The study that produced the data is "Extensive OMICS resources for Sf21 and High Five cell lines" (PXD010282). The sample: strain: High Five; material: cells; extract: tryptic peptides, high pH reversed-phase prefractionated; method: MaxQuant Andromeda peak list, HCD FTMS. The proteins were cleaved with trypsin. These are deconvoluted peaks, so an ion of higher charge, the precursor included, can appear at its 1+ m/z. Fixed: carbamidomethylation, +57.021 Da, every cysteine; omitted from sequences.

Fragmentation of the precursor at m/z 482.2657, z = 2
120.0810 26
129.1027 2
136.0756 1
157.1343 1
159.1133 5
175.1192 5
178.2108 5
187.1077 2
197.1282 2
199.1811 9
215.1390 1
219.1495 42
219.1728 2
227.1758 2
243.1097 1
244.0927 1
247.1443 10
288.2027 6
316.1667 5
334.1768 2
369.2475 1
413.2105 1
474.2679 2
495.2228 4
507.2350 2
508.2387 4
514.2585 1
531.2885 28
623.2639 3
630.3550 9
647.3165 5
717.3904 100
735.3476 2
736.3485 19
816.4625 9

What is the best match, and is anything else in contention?
1) FVSVGGELR, probability 99%

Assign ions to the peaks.
y7 717.3904, a2 219.1495, y5 531.2885, immonium F 120.0810, b2 247.1443, y6 630.3550, y8 816.4625, y2 288.2027, y1 175.1192, int(VS-CO) 159.1133, b3-H2O 316.1667, int(VS) 187.1077, b3 334.1768, y4 474.2679, y5-NH3 514.2585, int(GGE) 244.0927

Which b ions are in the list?
b2 and b3.

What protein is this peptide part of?
Inositol 1,4,5-trisphosphate receptor (LOC113498357, A0A7E5W0L4, Trichoplusia ni), residues 2489 to 2497.

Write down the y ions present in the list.
y1, y2, y4, y5, y6, y7 and y8.